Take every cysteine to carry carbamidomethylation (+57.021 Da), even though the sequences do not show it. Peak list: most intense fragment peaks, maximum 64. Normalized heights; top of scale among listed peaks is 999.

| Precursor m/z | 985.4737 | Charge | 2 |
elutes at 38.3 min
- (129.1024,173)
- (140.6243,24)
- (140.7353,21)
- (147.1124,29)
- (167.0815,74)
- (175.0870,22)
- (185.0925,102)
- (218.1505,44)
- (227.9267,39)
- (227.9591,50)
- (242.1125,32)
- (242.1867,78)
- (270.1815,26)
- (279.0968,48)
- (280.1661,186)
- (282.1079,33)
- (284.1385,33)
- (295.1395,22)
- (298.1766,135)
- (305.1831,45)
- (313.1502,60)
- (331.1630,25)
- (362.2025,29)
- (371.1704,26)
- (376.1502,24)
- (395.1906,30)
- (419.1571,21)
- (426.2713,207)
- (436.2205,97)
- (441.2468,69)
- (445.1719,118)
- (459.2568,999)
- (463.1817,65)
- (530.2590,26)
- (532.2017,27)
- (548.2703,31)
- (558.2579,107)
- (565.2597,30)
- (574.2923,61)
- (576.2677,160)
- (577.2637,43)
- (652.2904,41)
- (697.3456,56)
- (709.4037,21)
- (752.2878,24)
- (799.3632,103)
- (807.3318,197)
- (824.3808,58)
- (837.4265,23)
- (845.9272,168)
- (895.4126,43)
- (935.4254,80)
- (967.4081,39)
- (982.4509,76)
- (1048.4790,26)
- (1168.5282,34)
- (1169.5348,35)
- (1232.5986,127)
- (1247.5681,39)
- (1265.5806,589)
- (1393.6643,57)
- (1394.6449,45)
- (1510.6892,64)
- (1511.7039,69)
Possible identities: {"YDPSLKPWSASYDPGSAK as its M+1 isotope": "very strong"}
Modifications: none | Matched intensity: 79% | Bond coverage: 15 of 17 | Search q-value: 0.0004 | Precursor neutral mass: 1968.933 Da (M+1 peak) | Residues whose order the peaks leave open: Y1-D2, Y12-D13
Peak labels: y1-H2O (129.1024) | y1 (147.1124) | PS-H2O internal (167.0815) | PS internal (185.0925) | y2 (218.1505) | PGS internal (242.1125) | LK internal (242.1867) | b2 (279.0968) | PSL-H2O internal (280.1661) | PW internal (284.1385) | PSL internal (298.1766) | y3 (305.1831) | PGSA internal (313.1502) | y4 (362.2025) | PWS internal (371.1704) | b3 (376.1502) | PSLK internal (426.2713) | y5-H2O (441.2468) | b4-H2O (445.1719) | y5 (459.2568) | b4 (463.1817) | a5 (548.2703) | b5-H2O (558.2579) | b5 (576.2677) | y13++ (697.3456) | PSLKPW internal (709.4037) | y8 (824.3808) | y16++ (845.9272) | y9 (895.4126) | y10 (982.4509) | y11 (1168.5282) | y11 M+1 (1169.5348) | b11 (1232.5986) | y12-H2O (1247.5681) | y12 (1265.5806) | y13 (1393.6643) | b13 (1510.6892) | b13 M+1 (1511.7039)

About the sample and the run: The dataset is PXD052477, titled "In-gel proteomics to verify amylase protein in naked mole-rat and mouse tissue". Species listed for the study: Mus musculus and Heterocephalus glaber. Recorded for this sample: extract: in-gel tryptic digest. The sample was digested using trypsin. Instrument: Orbitrap Exploris 480, HCD.